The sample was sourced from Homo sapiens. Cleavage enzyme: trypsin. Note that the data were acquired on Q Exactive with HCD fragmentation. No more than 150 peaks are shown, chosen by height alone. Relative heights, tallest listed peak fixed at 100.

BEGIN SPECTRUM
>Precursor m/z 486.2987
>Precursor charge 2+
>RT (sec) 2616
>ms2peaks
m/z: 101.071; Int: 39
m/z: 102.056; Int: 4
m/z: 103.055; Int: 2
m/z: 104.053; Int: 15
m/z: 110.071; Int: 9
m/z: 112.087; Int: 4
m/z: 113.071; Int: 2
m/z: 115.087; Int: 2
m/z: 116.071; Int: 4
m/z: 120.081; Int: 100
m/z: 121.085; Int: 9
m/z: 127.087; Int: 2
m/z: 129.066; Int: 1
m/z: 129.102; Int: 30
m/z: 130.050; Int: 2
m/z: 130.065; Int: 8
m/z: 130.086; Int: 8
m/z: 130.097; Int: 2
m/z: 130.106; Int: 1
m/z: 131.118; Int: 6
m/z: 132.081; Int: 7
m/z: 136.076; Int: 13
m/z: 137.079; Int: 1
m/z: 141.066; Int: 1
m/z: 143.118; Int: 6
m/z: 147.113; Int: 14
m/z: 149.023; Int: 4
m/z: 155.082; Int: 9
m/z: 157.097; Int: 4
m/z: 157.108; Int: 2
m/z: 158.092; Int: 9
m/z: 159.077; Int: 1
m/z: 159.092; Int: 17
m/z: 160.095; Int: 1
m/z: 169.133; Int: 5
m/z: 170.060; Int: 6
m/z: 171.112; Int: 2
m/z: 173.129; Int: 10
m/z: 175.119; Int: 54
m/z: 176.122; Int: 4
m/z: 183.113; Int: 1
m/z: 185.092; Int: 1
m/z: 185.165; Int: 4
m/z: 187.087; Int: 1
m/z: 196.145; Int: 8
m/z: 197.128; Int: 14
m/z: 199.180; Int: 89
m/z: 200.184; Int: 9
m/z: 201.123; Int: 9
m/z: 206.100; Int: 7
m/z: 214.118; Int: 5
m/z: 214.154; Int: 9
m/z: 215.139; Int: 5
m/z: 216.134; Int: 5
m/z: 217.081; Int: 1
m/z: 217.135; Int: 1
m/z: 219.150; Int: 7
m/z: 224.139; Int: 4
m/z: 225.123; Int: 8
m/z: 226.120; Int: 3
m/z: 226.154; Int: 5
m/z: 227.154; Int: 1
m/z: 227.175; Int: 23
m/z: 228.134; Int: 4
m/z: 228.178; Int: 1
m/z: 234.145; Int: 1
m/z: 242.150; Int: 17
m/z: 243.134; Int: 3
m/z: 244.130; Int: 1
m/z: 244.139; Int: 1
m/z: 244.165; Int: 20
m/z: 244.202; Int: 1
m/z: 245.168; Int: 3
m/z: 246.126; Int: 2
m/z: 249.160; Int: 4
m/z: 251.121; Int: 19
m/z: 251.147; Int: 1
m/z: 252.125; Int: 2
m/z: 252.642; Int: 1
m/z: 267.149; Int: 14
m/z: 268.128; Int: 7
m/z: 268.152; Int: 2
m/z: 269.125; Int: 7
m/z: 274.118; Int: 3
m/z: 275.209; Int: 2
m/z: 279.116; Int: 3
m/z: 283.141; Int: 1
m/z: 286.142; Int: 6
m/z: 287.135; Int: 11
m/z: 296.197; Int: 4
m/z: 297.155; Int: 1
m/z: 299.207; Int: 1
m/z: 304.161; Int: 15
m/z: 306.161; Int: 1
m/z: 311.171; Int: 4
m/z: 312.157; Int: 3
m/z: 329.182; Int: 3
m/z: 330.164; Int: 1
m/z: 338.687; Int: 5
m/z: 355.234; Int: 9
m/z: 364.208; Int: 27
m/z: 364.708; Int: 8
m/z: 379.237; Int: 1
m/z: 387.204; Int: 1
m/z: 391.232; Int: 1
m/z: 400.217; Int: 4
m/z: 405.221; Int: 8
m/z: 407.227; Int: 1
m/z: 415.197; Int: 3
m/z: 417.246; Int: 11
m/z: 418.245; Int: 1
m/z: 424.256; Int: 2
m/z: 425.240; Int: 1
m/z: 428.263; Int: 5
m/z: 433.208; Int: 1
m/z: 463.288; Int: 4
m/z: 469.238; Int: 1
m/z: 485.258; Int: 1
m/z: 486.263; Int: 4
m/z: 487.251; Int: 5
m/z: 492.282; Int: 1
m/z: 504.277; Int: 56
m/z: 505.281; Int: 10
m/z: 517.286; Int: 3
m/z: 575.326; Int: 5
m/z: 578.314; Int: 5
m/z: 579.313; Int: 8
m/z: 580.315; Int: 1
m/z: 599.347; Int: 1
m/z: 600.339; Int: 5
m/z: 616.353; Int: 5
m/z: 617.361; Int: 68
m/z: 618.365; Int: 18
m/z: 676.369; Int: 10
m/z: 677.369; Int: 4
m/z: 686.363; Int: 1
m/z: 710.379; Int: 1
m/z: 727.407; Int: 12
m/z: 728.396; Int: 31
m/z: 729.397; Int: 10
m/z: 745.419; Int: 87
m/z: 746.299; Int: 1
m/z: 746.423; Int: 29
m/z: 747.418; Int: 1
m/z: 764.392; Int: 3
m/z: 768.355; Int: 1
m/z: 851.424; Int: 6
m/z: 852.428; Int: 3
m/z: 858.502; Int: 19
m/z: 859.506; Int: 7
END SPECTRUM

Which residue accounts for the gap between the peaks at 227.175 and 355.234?
The two peaks differ by 128.059; this matches glutamine (Q), residue mass 128.059.

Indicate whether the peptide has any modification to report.
Modifications to report: none.

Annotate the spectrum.
y1 +R: 175.119
y2 +E: 304.161
y3 +L: 417.246
y4 +S: 504.277
y4^2+: 252.642
y5 +L: 617.361
y6 +Q: 745.419
y7 +L: 858.502
b2 +LL: 227.175
b3 +Q: 355.234
y1-H2O: 157.108
y1-NH3: 158.092
y2-NH3: 287.135
y3-NH3: 400.217
y4-H2O: 486.263
y4-NH3^2+: 244.130
y5-H2O: 599.347
y5-NH3: 600.339
y6-H2O: 727.407
y6-NH3: 728.396
y6-H2O^2+: 364.208
a2: 199.180
internal LS-CO: 173.129
internal LS-H2O: 183.113
internal LS: 201.123
internal LQ-CO: 214.154
internal LE-CO: 215.139
internal LE-H2O: 225.123
internal LQ: 242.150
internal LE: 243.134
internal QLS-H2O: 311.171
internal SLE-H2O: 312.157
internal QLS: 329.182
internal SLE: 330.164
imm(Q): 101.071
imm(E): 102.056
imm(R-NH3): 112.087
y1 M+1: 176.122
a2 M+1: 200.184
b2 M+1: 228.178
internal LE M+1: 244.139
y6-H2O^2+ M+1: 364.708
y3 M+1: 418.245
y4 M+1: 505.281
y5 M+1: 618.365
y6-NH3 M+1: 729.397
y6 M+1: 746.423
y7 M+1: 859.506

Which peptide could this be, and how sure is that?
LLQLSLER (prob. 0.98)
Another precursor seems to contribute: MFVGGLSWDTSKK (3+, m/z 485.92): y1 147.113, y2 275.209, b2 279.116, y4 463.288, y5 578.314, y6 764.392, y7 851.424